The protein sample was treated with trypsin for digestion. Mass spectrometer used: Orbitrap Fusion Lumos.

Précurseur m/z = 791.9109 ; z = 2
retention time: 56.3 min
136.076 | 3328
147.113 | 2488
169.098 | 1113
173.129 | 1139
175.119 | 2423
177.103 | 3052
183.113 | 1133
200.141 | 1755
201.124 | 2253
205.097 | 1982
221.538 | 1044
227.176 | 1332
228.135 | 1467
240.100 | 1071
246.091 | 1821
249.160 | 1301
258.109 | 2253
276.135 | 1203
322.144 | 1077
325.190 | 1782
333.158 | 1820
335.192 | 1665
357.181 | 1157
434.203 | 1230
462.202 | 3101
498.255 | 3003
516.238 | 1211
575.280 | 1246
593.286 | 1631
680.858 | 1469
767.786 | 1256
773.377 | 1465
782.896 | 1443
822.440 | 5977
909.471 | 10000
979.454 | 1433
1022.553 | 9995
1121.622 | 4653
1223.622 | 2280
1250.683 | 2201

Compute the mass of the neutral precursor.
By the relation M = (m/z − 1.00728) × 2, M is 1581.807 Da.

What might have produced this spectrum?
GFQEVISPNIYSTK
Chance of being right: 99%
Also possible: none close

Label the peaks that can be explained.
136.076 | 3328 imm Y
147.113 | 2488 y1
169.098 | 1113 unknown
173.129 | 1139 int(IS-CO)
175.119 | 2423 unknown
177.103 | 3052 a2
183.113 | 1133 int(IS-H2O)
200.141 | 1755 int(NI-CO)
201.124 | 2253 int(IS)
205.097 | 1982 b2
221.538 | 1044 unknown
227.176 | 1332 unknown
228.135 | 1467 int(NI)
240.100 | 1071 int(QE-H2O)
246.091 | 1821 unknown
249.160 | 1301 unknown
258.109 | 2253 int(QE)
276.135 | 1203 int(FQ)
322.144 | 1077 unknown
325.190 | 1782 int(PNI)
333.158 | 1820 b3
335.192 | 1665 y3
357.181 | 1157 int(QEV)
434.203 | 1230 a4
462.202 | 3101 b4
498.255 | 3003 y4
516.238 | 1211 unknown
575.280 | 1246 int(PNIYS)
593.286 | 1631 unknown
680.858 | 1469 y12-H2O^2
767.786 | 1256 unknown
773.377 | 1465 unknown
782.896 | 1443 p-H2O^2
822.440 | 5977 y7
909.471 | 10000 y8
979.454 | 1433 unknown
1022.553 | 9995 y9
1121.622 | 4653 y10
1223.622 | 2280 unknown
1250.683 | 2201 y11